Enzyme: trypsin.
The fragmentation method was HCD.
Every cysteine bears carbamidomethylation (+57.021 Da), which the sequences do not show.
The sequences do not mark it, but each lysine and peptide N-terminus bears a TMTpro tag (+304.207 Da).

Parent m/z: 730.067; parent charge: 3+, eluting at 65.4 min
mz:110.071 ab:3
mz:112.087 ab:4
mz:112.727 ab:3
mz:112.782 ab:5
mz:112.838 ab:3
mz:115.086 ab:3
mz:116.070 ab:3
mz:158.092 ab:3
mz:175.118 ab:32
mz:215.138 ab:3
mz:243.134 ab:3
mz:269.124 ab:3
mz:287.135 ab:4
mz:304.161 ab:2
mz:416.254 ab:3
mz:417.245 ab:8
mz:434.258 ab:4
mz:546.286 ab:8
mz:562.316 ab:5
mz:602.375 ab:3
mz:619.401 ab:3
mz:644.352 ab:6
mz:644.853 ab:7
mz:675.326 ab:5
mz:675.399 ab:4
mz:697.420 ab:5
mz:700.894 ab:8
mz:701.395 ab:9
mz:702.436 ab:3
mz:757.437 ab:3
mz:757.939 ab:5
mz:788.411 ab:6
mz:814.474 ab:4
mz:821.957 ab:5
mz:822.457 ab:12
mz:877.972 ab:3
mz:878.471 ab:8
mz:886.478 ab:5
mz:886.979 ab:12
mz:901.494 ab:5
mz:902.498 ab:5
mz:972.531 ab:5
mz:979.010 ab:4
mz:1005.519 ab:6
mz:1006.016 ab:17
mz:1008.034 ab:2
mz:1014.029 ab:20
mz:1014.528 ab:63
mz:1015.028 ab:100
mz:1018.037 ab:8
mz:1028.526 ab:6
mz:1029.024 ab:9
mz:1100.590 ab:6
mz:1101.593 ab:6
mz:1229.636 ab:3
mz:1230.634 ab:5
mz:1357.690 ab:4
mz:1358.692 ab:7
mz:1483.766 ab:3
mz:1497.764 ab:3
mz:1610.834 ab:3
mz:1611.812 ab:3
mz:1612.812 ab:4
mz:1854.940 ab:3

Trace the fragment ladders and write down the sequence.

The precursor m/z of 730.067 at charge 3+ translates to a neutral mass of 2187.179 Da.

y-ion ladder, read starting at the C-terminus, from H2O plus a proton (19.018):
y1 175.118: +156.100 = R
y2 304.161: +129.043 = E
y3 417.245: +113.084 = L/I
y4 546.286: +129.041 = E
y5 675.326: +129.040 = E
y6 788.411: +113.085 = L/I
y7 901.494: +113.083 = L/I
y8 972.531: +71.037 = A
y9 1100.590: +128.059 = Q
y10 1229.636: +129.046 = E
y11 1357.690: +128.054 = Q
Taking the last y ion from MH+ leaves 830.50 = unidentified residues

b series (read from the N-terminus; start 1.007, a proton):
b1 434.258: +433.251 = E with the terminal +304.21
b2 562.316: +128.058 = Q
b3 675.399: +113.083 = L/I

Joining the ladders at b 675.399 and y 1357.690: 156.10 = R

It matches EQLRQEQALLEEIER, which is 2187.182 Da by calculation. The steps do not tell L from I, so the letters chosen there are not shown by the ladders.

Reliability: 0.99
Identified fragments: {"y1": 175.118, "y2": 304.161, "y3": 417.245, "y4": 546.286, "y5": 675.326, "y6": 788.411, "y7": 901.494, "y8": 972.531, "y9": 1100.590, "y10": 1229.636, "y11": 1357.690, "y14^2+": 877.972, "b1": 434.258, "b2": 562.316, "b3": 675.399, "b4^2+": 416.254, "b8^2+": 644.352, "b9^2+": 700.894, "b10^2+": 757.437, "b11^2+": 821.957, "b12^2+": 886.478, "y1-17": 158.092, "y2-17": 287.135, "b4-17": 814.474, "imm(R-17)": 112.087, "b8^2+ isotope": 644.853, "b9^2+ isotope": 701.395, "b10^2+ isotope": 757.939, "y7 isotope": 902.498, "y9 isotope": 1101.593, "y11 isotope": 1358.692}